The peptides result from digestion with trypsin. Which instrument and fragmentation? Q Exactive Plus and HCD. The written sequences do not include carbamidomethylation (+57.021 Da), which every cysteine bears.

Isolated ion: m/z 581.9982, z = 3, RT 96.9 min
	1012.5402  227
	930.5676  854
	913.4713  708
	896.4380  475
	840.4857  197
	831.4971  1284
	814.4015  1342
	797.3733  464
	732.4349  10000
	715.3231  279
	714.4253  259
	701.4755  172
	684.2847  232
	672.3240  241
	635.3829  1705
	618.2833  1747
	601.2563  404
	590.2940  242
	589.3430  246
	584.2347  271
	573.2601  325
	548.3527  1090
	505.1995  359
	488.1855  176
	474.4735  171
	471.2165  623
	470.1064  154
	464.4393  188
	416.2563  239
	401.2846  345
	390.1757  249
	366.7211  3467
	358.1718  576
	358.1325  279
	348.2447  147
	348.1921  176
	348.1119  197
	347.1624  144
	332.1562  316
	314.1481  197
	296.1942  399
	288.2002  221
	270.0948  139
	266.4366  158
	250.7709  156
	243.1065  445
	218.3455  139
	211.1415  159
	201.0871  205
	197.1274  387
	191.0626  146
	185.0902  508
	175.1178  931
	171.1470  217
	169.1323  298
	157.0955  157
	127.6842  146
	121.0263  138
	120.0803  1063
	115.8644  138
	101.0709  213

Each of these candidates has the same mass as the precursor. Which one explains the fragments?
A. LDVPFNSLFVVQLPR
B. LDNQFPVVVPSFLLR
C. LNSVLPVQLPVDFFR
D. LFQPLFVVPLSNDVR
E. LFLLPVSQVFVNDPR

Best fit: B
Matched b and y ion counts: 1 for A, 15 for B, 1 for C, 2 for D and 1 for E.

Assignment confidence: 99%
Peak identities: y(1) +R at 175.12 | y(2) +L at 288.20 | y(3) +L at 401.28 | y(4) +F at 548.35 | y(5) +S at 635.38 | y(6) +P at 732.43 | y(6)^2+ at 366.72 | y(7) +V at 831.50 | y(7)^2+ at 416.26 | y(8) +V at 930.57 | b(4) at 471.22 | b(5) +F at 618.28 | b(7) +PV at 814.40 | b(8) +V at 913.47 | b(9) +V at 1012.54 | y(6)-18 at 714.43 | b(5)-17 at 601.26 | b(7)-17 at 797.37 | b(8)-17 at 896.44 | int(PS-28) at 157.10 | int(PV-28) at 169.13 | int(PS) at 185.09 | int(PV) at 197.13 | int(NQ) at 243.11 | int(PVV) at 296.19 | int(PSF-18) at 314.15 | int(PSF) at 332.16 | int(SFL) at 348.19 | int(DNQ) at 358.13 | int(NQF) at 390.18 | int(DNQF) at 505.20 | Q immonium at 101.07 | F immonium at 120.08